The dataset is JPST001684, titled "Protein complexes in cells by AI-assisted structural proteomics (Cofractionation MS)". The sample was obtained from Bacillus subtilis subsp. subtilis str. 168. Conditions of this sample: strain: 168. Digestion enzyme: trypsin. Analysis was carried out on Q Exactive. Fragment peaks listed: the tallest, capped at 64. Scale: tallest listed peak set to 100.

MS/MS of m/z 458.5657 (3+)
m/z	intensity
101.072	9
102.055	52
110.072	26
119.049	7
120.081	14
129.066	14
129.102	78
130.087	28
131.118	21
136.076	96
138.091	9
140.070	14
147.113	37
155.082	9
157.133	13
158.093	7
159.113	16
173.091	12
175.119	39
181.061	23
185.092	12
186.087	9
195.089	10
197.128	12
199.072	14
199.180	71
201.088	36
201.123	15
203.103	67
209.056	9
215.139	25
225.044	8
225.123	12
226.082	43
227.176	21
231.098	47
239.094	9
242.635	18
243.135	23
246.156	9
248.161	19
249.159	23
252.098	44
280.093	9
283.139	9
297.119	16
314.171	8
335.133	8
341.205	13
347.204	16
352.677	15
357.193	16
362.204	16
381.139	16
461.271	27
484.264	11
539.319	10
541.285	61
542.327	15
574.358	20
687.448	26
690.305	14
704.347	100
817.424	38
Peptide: ENAEIIYGHTAR, secure
Mods: none | Calculated mass: 1372.6735 Da | Precursor mass error: +1.3 ppm
Marked peaks: 102.055 -> a1+, 110.072 -> immonium H, 136.076 -> immonium Y, 158.093 -> y1-NH3+, 175.119 -> y1+, 226.082 -> b2-H2O+, 242.635 -> y4++, 246.156 -> y2+, 297.119 -> b3-H2O+, 314.171 -> int AEI, 347.204 -> y3+, 352.677 -> y6++, 484.264 -> y4+, 541.285 -> y5+, 704.347 -> y6+, 817.424 -> y7+